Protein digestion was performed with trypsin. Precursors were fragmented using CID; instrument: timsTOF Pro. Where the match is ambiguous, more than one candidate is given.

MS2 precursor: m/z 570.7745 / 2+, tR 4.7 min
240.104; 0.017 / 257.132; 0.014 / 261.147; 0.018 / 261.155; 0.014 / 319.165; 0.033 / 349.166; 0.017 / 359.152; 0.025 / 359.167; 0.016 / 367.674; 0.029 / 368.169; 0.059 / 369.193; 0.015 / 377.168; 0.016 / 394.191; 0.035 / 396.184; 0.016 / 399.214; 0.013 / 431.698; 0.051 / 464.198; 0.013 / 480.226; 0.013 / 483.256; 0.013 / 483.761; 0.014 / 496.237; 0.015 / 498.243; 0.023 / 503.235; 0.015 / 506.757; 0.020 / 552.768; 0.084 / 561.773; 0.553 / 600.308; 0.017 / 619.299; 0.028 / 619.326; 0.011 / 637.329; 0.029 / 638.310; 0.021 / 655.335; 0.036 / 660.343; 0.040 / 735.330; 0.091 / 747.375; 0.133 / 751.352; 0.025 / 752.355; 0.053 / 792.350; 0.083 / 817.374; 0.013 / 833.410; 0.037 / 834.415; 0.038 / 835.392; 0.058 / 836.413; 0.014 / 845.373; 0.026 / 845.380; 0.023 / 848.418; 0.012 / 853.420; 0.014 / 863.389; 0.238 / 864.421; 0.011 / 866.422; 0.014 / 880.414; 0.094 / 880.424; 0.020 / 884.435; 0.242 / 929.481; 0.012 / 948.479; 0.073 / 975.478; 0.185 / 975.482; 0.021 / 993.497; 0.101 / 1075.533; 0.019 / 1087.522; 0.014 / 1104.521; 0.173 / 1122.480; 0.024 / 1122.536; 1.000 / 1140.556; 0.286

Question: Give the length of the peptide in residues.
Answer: 10 residues.

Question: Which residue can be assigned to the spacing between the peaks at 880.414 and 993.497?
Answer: gap=113.083; residue=leucine or isoleucine (L/I); residue mass=113.084

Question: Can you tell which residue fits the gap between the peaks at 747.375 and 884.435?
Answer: The gap equals 137.060 and corresponds to histidine (H), which has a residue mass of 137.059.

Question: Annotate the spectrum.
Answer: {"261.147": "y2+", "660.343": "y6+", "747.375": "y7+", "884.435": "y8+", "506.757": "y9++", "257.132": "b2+", "394.191": "b3+", "637.329": "b5+", "319.165": "b5++", "752.355": "b6+", "880.414": "b8+", "993.497": "b9+", "866.422": "y8-H2O+", "498.243": "y9-NH3++", "240.104": "b2-NH3+", "377.168": "b3-NH3+", "464.198": "b4-NH3+", "735.330": "b6-NH3+", "367.674": "b6-H2O++", "368.169": "b6-NH3++", "792.350": "b7-NH3+", "396.184": "b7-H2O++", "863.389": "b8-NH3+", "431.698": "b8-H2O++", "975.478": "b9-H2O+", "561.773": "precursor-H2O++", "1140.556": "precursor+"}

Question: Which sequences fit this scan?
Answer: QQHSRDGALE - 99%

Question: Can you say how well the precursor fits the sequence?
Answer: Expected m/z 570.7733; deviation +2.2 ppm.